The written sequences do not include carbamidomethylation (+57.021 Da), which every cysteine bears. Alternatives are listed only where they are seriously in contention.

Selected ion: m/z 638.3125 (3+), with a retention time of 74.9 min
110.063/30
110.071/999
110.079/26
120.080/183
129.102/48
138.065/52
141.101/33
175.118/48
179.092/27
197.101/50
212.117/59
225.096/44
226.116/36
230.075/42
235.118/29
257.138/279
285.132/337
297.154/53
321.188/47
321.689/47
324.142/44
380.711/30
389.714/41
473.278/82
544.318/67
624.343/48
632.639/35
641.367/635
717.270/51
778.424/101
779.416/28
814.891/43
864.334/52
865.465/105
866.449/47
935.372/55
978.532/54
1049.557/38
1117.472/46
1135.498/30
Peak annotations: 175.12 y1 +R | 473.28 y5 | 544.32 y6 +A | 641.37 y7 +P | 321.19 y7++ | 778.42 y8 +H | 389.71 y8++ | 865.47 y9 +S | 978.53 y10 +L | 1049.56 y11 +A | 814.89 y16++ | 285.13 b2 +HF | 717.27 b6 | 864.33 b7 +F | 935.37 b8 +A | 1135.50 b10 +LS | 624.34 y7-NH3 | 1117.47 b10-H2O | 257.14 a2 | 632.64 precursor-NH3+++ | 197.10 internal SH-CO | 225.10 internal SH | 226.12 internal PAG | 235.12 internal HP | 297.15 internal PAGA | 110.07 Imm-H | 120.08 Imm-F
Putative IDs:
  HFTSEDFALSHPAGALGR (99%)
PTMs: none
Chemical formula: C85H125N25O26
Calculated mass: 1911.9228 Da
Precursor mass error: -3.7 ppm
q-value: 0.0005
Stretches of unproven order: H1-F2, T3-D6, G14-G17

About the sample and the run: Digestion protease: trypsin. These are HCD spectra acquired on Q Exactive.